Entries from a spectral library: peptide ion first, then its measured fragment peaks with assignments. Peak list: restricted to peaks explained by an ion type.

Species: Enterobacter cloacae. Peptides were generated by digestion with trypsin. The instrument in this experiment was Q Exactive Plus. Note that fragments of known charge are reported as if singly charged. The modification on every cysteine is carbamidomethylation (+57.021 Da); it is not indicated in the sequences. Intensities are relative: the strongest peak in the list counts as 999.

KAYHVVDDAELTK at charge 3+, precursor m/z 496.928
-----
  (110.0719,392) immonium H
  (129.1027,593) y1-H2O
  (130.0867,217) y1-NH3
  (136.0762,164) immonium Y
  (147.1131,332) y1
  (236.6377,101) y4-H2O^2
  (242.1181,183) b4-NH3^2
  (248.1607,268) y2
  (291.6562,90) b5-NH3^2
  (361.2480,147) y3
  (372.1680,237) AYH internal
  (376.1950,259) y10^3
  (431.1421,124) DDAE internal
  (483.2372,418) b4-NH3
  (500.2623,999) b4
  (561.3228,189) y5
  (582.3079,100) b5-NH3
  (599.3326,294) b5
  (676.3509,194) y6
  (791.3774,744) y7
  (890.4461,491) y8
  (911.4329,106) b8-NH3
  (989.5210,130) y9
  (1126.5764,185) y10
  (1128.5402,144) b10
  (1360.6707,103) y12
-----
Estimated confidence: secure